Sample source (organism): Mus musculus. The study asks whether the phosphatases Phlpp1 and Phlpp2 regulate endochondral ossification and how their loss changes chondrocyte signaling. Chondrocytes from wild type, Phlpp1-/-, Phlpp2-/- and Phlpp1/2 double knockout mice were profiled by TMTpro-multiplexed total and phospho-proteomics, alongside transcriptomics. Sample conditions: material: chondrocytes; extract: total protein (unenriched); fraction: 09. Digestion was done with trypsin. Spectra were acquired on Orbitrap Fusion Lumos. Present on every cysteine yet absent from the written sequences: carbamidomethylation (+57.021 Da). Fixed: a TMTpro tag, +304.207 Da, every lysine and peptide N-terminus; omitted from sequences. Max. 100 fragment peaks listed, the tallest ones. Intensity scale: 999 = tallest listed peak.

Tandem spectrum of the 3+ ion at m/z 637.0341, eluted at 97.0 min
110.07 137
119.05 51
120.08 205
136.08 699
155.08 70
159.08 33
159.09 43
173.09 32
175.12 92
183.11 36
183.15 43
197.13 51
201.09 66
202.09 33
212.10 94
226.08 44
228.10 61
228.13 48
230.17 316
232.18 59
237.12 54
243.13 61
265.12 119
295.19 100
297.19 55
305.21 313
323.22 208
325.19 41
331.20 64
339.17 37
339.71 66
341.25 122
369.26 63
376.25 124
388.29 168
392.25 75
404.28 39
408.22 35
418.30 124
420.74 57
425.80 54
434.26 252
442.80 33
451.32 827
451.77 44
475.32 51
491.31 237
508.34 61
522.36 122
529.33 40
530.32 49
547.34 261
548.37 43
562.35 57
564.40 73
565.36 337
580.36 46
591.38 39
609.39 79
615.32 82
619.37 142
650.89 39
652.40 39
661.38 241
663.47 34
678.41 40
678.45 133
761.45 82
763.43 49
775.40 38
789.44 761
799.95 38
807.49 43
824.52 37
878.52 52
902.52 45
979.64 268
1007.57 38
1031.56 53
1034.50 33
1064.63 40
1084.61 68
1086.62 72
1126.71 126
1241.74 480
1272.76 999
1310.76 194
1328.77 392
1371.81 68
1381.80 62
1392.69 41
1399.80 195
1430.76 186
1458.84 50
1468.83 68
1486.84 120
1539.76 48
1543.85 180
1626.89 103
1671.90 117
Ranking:
#1 ELNQIEAELNK (0.99)
Formula: C71[13C]14H143N17[15N]4O27 | Calculated mass: 1908.0813 Da | Mass error: -0.5 ppm | Share of listed intensity explained: 27% | Cleavages seen: 10 of 10 | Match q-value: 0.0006 | Measured neutral mass: 1908.080 Da | Residues whose order the peaks leave open: none
Fragment ions: y1 at 451.32, y2 at 565.36, y3 at 678.45, y4 at 807.49, y5 at 878.52, y6 at 1007.57, b1 at 434.26, b2 at 547.34, b3 at 661.38, b4 at 789.44, b5 at 902.52, b6 at 1031.56, b2-H2O at 529.33, a4 at 761.45, tag ion at 305.21